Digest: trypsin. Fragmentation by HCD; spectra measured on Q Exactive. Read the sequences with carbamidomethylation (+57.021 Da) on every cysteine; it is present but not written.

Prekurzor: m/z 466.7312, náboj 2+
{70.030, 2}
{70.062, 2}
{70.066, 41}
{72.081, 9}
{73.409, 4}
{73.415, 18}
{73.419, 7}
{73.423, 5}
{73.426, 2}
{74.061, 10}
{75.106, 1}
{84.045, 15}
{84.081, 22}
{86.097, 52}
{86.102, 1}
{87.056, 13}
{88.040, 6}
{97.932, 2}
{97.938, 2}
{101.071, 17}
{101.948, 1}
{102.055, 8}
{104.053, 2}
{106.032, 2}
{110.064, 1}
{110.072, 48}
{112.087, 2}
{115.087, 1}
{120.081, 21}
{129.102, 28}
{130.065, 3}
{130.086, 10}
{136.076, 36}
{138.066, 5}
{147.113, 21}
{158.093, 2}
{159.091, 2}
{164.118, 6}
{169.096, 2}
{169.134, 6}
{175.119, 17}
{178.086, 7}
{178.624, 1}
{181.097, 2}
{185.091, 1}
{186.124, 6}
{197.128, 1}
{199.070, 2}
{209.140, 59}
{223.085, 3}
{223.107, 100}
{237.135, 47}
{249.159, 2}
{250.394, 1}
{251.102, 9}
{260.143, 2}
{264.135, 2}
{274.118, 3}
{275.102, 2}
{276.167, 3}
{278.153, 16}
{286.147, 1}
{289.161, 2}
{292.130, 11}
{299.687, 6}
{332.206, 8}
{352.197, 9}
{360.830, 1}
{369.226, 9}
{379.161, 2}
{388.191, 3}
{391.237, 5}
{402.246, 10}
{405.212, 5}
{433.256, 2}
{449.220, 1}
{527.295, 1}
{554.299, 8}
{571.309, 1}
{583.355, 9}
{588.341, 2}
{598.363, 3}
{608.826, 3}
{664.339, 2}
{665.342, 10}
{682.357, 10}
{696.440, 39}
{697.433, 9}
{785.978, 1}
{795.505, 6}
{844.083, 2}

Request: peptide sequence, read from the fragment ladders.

The precursor, m/z 466.7312 with charge state 2+, has neutral mass 931.448 Da.

From a start of water plus a proton (19.018), the y ions read from the C-terminal end:
y1 147.113: +128.095 = K
y2 278.153: +131.040 = M
y3 391.237: +113.084 = L/I
y4 554.299: +163.062 = Y
y5 682.357: +128.058 = Q
Difference between MH+ and the last y ion: 250.10 = a gap, perhaps S + Y

From the N-terminus, the b series, with one proton (1.007) as its origin:
b2 251.102: +250.095 = a gap, perhaps S + Y
b3 379.161: +128.059 = Q

So far the sequence reads (250.095 Da)QYLMK, with masses in place of the unread parts. Read L as L or I.

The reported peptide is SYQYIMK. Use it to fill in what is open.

- SY: calculated 250.095, observed 250.095
Peptide mass: 931.447 Da (calculated).

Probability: 0.99
Fragment matches: a2 at 223.107 | Imm-L/I at 86.097 | Imm-Y at 136.076 | y1-H2O at 129.102 | Imm-K-NH3 at 84.081 | y1 at 147.113 | Imm-Q at 101.071 | y2 at 278.153 | Imm-Q-NH3 at 84.045 | y5 at 682.357 | y1-NH3 at 130.086 | b2 at 251.102 | y4 at 554.299 | y3 at 391.237 | int. QYI at 405.212 | Imm-M at 104.053 | b3 at 379.161 | y2-H2O at 260.143
Probable co-eluting peptide: HVLTIPPR/2 at m/z 466.79, with y1 at 175.119 | b2 at 237.135 | y3 at 369.226 | y5 at 583.355 | y6 at 696.440 | y7 at 795.505